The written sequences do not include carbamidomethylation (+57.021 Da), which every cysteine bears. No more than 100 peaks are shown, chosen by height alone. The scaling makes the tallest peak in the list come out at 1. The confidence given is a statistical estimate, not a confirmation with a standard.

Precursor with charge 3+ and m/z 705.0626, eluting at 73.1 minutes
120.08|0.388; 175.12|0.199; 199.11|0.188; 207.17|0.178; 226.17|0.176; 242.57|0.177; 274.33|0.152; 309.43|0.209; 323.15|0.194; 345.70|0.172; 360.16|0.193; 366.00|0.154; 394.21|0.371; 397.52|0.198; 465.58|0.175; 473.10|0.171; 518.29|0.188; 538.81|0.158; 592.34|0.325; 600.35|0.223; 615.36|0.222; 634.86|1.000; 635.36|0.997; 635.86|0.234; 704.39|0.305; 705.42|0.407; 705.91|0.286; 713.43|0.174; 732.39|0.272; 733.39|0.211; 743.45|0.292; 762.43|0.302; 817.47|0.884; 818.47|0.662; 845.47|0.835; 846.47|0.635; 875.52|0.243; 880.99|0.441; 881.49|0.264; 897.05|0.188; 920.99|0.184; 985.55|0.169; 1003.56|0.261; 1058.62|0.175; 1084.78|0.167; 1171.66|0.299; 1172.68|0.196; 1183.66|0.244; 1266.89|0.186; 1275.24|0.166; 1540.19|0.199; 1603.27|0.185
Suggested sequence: AIRYPMIPPAQLFQLQAR (confidence 90%)
Modified residues: none; Theoretical neutral mass: 2112.1666 Da; Precursor mass error: -0.3 ppm; Intensity explained: 42%; Precursor neutral mass: 2112.166 Da; Order not fixed by the main ion series: A1-M6, P9-A10, Q14-A17
Assigned peaks:
175.12: y1+
615.36: y5+
762.43: y6+
875.52: y7+
1003.56: y8+
1171.66: y10+
634.86: y11++
732.39: b6+
845.47: b7+
704.39: a6+
394.21: PPAQ internal
120.08: Imm-F
635.36: y11++ iso1
635.86: y11++ iso2
846.47: b7+ iso1

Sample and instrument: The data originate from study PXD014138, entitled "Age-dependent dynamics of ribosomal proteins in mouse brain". The sample is from Mus musculus. Recorded for this sample: strain: CD-1 IGS. Digested with trypsin. Mass spectrometer used: Orbitrap Fusion.